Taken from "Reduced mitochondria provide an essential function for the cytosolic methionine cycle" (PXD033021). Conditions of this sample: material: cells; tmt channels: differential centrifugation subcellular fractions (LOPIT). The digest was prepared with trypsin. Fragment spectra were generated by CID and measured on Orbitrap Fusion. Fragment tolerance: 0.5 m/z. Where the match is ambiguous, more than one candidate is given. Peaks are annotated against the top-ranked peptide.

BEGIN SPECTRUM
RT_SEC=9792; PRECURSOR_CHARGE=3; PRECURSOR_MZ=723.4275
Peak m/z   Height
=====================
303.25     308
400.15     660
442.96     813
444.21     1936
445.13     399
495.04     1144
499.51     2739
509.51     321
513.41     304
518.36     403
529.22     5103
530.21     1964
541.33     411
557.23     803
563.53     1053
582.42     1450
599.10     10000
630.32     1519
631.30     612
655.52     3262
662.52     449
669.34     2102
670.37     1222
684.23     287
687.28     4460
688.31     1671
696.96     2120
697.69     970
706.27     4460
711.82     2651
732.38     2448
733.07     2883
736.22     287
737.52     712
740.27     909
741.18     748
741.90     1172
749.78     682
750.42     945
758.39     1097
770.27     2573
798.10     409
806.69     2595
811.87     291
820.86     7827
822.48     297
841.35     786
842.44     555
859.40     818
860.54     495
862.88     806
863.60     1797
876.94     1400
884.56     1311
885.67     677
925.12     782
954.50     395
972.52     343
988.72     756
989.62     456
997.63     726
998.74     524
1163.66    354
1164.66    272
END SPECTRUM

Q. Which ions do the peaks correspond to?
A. y2+ 303.25, y4+ 529.22, y5+ 630.32, y6+ 687.28, y7+ 758.39, y8+ 859.40, y9+ 972.52, b3+ 541.33, b5+ 737.52, b6+ 884.56, b6++ 442.96, b7++ 499.51, b8++ 563.53, b9++ 599.10, b10++ 655.52, b11++ 706.27, b12++ 741.90, b13++ 770.27, b14++ 820.86, y6-H2O+ 669.34, y7-H2O+ 740.27, y8-H2O+ 841.35, y9-H2O+ 954.50, b11-H2O++ 696.96, b12-H2O++ 732.38, b17-H2O++ 988.72, y4+ iso1 530.21, y5+ iso1 631.30, y6+ iso1 688.31, y8+ iso1 860.54, b6+ iso1 885.67

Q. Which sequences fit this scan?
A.
1. [TMT6plex]-VVLPVFIQALTAGTPEQR (confidence 0.99)

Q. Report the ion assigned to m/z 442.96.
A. m/z 442.96: b6++, the first 6 residues (VVLPVF), charge 2+.

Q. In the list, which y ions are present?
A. y2, y4, y5, y6, y7, y8 and y9.

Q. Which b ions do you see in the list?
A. b3, b5, b6, b7, b8, b9, b10, b11, b12, b13 and b14.